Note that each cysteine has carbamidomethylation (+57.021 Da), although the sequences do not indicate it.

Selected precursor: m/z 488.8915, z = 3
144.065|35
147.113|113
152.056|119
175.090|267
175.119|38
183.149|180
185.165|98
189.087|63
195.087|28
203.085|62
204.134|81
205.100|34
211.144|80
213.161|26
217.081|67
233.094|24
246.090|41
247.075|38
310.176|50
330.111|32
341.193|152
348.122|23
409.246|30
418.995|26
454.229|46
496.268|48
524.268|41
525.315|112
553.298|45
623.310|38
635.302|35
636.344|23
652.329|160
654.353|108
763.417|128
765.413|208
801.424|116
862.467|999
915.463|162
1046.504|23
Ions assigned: 147.11: y1, 204.13: y2, 341.19: y3, 525.32: y5, 654.35: y6, 801.42: y7, 915.46: y8, 1046.50: y9, 203.09: b2, 636.34: y6-H2O, 175.09: a2, 330.11: int. MDT-H2O, 348.12: int. MDT
Best match: AMDTMNFEALHGK 99%
Theoretical neutral mass: 1463.6537 Da
Share of listed intensity explained: 32%
Bonds covered: 9 of 12
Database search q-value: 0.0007
Neutral mass: 1463.653 Da
Residues the ladder does not order: A1-M2, D3-T4, A9-L10

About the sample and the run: The biological source of the sample is Caenorhabditis elegans. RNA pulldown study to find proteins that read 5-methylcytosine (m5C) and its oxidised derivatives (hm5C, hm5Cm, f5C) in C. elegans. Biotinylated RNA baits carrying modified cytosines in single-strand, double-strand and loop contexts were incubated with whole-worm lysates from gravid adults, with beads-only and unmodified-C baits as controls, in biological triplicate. Proteins were digested with trypsin. Acquired on Q Exactive. Where isotope peaks gave a fragment's charge, it was converted to its singly charged m/z.